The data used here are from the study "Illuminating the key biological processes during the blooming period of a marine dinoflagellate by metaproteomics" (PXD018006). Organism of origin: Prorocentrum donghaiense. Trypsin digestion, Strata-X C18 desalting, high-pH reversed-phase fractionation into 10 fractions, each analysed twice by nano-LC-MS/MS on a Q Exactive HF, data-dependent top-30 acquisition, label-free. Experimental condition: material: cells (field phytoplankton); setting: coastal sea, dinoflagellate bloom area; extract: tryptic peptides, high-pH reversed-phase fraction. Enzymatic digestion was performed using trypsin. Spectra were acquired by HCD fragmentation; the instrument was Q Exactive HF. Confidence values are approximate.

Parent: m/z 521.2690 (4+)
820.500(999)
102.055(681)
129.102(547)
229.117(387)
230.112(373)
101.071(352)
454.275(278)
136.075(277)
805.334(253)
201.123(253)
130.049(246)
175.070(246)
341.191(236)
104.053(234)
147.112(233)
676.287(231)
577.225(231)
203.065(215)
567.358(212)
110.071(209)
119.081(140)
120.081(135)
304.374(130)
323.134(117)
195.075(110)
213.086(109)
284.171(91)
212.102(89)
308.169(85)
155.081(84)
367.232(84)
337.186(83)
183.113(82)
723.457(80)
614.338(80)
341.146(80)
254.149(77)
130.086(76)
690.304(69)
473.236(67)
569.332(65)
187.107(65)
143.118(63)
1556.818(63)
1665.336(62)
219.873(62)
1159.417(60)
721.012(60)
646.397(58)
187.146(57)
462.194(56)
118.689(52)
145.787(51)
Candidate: DSMKDVEVETQPGVILGHK (99%)
Mods: none; Error: +0.3 ppm; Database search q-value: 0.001; Measured neutral mass: 2081.047 Da; Stretches of unproven order: D1-S2, M3-K4, V8-Q11, P12-V14
Fragment matches: immonium Q = 101.071; immonium E = 102.055; immonium M = 104.053; immonium H = 110.071; y1-H2O = 129.102; y1-NH3 = 130.086; y1 = 147.112; internal-PG = 155.081; a2 = 175.070; internal-VE-CO = 201.123; b2 = 203.065; internal-TQ-H2O = 212.102; internal-VE = 229.117; internal-TQ = 230.112; internal-PGV = 254.149; y2 = 284.171; internal-LGH = 308.169; y3 = 341.191; internal-PGVI = 367.232; y4 = 454.275; b4 = 462.194; y5 = 567.358; b5 = 577.225; b6 = 676.287; b7 = 805.334; y8 = 820.500